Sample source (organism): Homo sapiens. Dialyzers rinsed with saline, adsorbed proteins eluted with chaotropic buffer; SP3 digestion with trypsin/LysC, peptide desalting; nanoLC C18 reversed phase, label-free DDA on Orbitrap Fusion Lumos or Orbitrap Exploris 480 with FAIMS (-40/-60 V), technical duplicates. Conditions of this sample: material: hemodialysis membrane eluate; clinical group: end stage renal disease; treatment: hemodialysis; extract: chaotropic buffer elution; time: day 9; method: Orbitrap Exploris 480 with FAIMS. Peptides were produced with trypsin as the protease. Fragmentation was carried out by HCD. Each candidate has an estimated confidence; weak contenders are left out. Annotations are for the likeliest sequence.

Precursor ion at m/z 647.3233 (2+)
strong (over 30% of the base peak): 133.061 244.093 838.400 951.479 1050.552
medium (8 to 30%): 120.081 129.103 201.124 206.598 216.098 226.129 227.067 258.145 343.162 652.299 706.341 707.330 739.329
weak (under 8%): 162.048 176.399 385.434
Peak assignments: y8 at 838.400, y9 +L at 951.479, y10 +V at 1050.552, b2 +EN at 244.093, b3 +V at 343.162, b2-NH3 at 227.067, a2 at 216.098
Ranked matches:
1. ENVLMSTNLTAT | 50%